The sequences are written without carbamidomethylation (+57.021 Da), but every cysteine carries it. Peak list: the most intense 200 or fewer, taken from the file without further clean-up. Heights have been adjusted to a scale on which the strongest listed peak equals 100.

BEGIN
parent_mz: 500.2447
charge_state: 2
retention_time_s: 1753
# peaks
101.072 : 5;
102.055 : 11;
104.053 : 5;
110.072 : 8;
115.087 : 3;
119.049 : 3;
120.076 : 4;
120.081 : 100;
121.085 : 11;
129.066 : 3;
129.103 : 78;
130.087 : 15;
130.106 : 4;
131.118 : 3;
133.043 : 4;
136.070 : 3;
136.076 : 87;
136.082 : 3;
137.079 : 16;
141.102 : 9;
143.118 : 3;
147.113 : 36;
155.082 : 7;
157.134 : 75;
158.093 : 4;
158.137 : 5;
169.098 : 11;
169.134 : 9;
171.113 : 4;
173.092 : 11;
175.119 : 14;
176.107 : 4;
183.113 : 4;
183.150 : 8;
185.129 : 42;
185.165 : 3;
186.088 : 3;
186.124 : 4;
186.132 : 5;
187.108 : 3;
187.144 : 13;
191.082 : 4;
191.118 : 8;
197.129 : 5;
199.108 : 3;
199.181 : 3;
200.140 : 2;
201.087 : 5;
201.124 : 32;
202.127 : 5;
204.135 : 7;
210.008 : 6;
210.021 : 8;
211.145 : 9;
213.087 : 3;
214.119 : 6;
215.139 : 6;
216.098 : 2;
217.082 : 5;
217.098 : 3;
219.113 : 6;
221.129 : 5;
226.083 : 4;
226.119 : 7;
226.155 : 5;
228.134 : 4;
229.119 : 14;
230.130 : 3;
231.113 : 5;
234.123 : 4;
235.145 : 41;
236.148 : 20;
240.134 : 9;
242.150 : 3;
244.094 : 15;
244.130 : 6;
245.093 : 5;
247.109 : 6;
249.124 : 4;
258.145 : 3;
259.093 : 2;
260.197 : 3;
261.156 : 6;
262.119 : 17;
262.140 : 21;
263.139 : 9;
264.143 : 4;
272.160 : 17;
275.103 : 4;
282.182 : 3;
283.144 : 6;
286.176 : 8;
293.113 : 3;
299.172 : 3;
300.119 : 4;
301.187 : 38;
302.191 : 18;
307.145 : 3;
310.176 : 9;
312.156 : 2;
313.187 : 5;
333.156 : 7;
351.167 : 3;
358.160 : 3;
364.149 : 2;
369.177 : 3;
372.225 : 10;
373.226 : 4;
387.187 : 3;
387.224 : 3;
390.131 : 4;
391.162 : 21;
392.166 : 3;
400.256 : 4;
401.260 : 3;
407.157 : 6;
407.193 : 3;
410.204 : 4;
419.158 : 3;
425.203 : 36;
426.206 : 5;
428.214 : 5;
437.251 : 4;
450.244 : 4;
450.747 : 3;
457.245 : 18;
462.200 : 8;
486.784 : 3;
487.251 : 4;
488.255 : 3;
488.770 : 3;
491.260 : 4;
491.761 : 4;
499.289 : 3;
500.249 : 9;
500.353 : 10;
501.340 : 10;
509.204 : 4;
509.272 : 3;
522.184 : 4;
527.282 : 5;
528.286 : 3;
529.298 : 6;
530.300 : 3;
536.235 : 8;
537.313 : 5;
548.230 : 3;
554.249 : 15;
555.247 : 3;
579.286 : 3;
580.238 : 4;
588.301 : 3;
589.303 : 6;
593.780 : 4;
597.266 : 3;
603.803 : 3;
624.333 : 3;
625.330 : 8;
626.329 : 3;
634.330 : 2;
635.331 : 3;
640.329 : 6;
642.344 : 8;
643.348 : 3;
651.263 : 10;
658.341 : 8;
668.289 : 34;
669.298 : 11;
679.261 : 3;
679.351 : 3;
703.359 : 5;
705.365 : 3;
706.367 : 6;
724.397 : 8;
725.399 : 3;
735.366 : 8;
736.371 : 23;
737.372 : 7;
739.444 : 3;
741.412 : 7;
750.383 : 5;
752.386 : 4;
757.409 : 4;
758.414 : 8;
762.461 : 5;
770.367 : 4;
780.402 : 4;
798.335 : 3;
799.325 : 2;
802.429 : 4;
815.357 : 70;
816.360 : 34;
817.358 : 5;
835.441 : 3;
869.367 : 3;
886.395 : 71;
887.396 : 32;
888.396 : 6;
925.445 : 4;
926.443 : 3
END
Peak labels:
120.081 → immonium F
136.076 → immonium Y
129.103 → y1-H2O
157.134 → a2
886.395 → y7
815.357 → y6
185.129 → b2
147.113 → y1
425.203 → y3
668.289 → y5
816.360 → y6 M+1
887.396 → y7 M+1
262.140 → y2
391.162 → int. FNE
262.119 → int. FN
137.079 → immonium Y M+1
130.087 → y1-NH3
554.249 → y4
244.094 → int. NE
121.085 → immonium F M+1
102.055 → immonium E
669.298 → y5 M+1
651.263 → y5-NH3
191.118 → int. AF-CO
462.200 → int. AFNE
536.235 → y4-H2O
333.156 → int. AFN
244.130 → y2-H2O
219.113 → int. AF
407.157 → int. NEY
888.396 → y7 M+2
426.206 → y3 M+1
817.358 → y6 M+2
158.137 → a2 M+1
226.083 → int. NE-H2O
234.123 → int. FN-CO
522.184 → int. NEYD
275.103 → int. EY-H2O
130.106 → y1-H2O M+1
392.166 → int. FNE M+1
407.193 → y3-H2O
555.247 → y4 M+1
798.335 → y6-NH3
293.113 → int. EY
869.367 → y7-NH3
216.098 → int. NE-CO
Match: IAFNEYDK (prob. 0.99)
Mods: none
Formula: C46H66N10O15
Error: +3.9 ppm
Source protein: Phosphomannomutase (LOC116291174, A0A6P8HNG2)
Order not shown by the fragments: none

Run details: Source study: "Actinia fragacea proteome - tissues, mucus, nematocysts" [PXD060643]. The origin of the sample is Actinia fragacea. Experimental condition: extract: SDT buffer protein extract, trypsin digest. Cleaved with trypsin. Fragmentation by HCD; spectra measured on Q Exactive HF.